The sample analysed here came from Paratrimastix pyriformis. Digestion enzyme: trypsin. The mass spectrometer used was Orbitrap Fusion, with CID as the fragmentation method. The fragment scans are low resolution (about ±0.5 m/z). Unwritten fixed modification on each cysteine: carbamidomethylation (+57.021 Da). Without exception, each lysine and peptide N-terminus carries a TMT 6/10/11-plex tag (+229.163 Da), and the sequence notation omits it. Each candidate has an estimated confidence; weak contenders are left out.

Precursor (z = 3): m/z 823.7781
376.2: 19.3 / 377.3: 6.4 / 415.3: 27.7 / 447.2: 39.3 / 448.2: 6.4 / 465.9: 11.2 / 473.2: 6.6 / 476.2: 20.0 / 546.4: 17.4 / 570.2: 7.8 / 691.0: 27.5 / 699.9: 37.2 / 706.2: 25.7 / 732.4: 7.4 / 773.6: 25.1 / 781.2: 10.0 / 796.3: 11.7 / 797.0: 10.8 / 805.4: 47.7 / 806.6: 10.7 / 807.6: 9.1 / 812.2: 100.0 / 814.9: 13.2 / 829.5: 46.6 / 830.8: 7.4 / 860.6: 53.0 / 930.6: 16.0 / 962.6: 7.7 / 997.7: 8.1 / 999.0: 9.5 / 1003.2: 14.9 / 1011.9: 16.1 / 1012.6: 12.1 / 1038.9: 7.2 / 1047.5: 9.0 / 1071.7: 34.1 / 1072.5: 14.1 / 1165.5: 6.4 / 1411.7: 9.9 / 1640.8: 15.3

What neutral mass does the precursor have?
In daltons, 2468.312, from (m/z − 1.00728) × 3.

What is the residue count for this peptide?
18 residues.

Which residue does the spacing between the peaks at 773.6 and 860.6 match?
Taking the difference yields 87.0, in agreement with serine (S), residue mass 87.0.

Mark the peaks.
mz,ion
376.2,y1
415.3,y5 2+
447.2,y2
448.2,y2 isotope
465.9,y6 2+
476.2,b2
546.4,y3
691.0,y10-H2O 2+
699.9,y10 2+
706.2,b11 2+
732.4,y4
773.6,b5
805.4,y12 2+
812.2,b13-H2O 2+
829.5,y5
860.6,b6
930.6,y6
962.6,b15 2+
997.7,y16 2+
1003.2,b16-H2O 2+
1011.9,b16 2+
1047.5,b17 2+ or y17 2+
1071.7,b8
1072.5,b8 isotope
1411.7,b11
1640.8,b13

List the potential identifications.
FVPEASPNPNEQTPWVAK
Est. probability: 99%
Other candidates: n/a

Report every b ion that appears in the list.
b2, b5, b6, b8, b11, b13, b15 and b16.

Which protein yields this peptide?
NYN domain-containing protein (PAPYR_2716, A0ABQ8UR02), residues 484 to 501.

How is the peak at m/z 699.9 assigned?
Ion: y10 2+. m/z: 699.9. Corresponds to the last 10 residues (PNEQTPWVAK), charge 2+.

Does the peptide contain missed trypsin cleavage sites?
None present.